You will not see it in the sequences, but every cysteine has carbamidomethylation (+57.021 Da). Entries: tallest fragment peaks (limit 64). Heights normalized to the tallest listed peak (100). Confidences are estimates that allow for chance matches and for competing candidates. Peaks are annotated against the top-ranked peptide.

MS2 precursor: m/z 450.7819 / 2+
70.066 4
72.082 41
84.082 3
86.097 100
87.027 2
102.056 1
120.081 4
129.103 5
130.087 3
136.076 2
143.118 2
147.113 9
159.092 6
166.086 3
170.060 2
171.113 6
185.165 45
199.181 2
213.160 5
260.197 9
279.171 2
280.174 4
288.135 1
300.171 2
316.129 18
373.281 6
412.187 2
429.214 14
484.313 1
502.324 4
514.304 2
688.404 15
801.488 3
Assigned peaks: 147.113 y1, 260.197 y2, 373.281 y3, 502.324 y4, 688.404 y5, 801.488 y6, 213.160 b2, 129.103 y1-H2O, 130.087 y1-NH3, 484.313 y4-H2O, 185.165 a2, 288.135 internal-WE-CO, 300.171 internal-IW, 316.129 internal-WE, 429.214 internal-IWE, 72.082 imm V, 84.082 imm K-NH3, 86.097 imm L/I, 102.056 imm E, 159.092 imm W
Candidates:
1. VIWEIIK [99%]
Modifications: none | Molecular formula: C45H73N9O10 | Precursor mass error: +1.3 ppm | Share of listed intensity explained: 90% | Bonds covered: 6 of 6 | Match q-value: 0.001 | Precursor neutral mass: 899.549 Da

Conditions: The proteins underwent trypsin digestion. The experiment used Q Exactive as its mass spectrometer.